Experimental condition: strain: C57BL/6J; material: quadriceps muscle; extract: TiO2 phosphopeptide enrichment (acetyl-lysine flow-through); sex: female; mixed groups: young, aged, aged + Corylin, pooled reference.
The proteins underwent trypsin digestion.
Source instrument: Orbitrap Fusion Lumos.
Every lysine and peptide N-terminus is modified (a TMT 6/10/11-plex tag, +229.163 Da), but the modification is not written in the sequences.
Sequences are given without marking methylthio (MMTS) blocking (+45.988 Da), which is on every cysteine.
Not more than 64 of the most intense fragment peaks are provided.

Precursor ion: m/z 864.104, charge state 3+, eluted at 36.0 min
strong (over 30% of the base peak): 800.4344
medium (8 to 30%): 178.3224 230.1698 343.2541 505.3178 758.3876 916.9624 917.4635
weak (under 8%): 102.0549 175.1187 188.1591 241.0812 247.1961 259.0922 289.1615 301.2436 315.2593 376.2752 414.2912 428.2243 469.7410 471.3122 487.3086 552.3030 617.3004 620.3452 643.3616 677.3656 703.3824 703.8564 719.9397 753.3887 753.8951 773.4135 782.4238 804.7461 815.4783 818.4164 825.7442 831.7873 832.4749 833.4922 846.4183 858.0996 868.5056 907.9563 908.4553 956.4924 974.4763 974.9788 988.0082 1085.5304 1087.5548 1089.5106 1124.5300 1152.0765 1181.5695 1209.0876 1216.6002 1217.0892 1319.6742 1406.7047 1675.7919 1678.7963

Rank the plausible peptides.
1) IAGGDDPTEVSSEKEAQENR	0.99

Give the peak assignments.
  102.0549 imm. E
  175.1187 y1
  230.1698 whole tag
  289.1615 y2
  315.2593 a1
  343.2541 b1
  414.2912 b2
  471.3122 b3
  552.3030 y7^2
  617.3004 y5
  643.3616 b5
  703.3824 int(SEKE)
  703.8564 y10^2
  753.3887 y11^2
  753.8951 y11^2 M+1
  758.3876 b6
  858.0996 prec-H2O^3
  907.9563 y14-H2O^2
  908.4553 y14-NH3^2
  916.9624 y14^2
  917.4635 y14^2 M+1
  956.4924 b8
  974.4763 y15^2
  974.9788 y15^2 M+1
  1085.5304 b9
  1124.5300 y19^2
  1319.6742 y9
  1406.7047 y10

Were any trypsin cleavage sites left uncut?
1 found, after K14.

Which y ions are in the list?
y1, y2, y5, y7, y9, y10, y11, y14, y15 and y19.

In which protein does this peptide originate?
Kinesin family member 13B (Kif13b, A0A286YCV9), residues 848 to 867.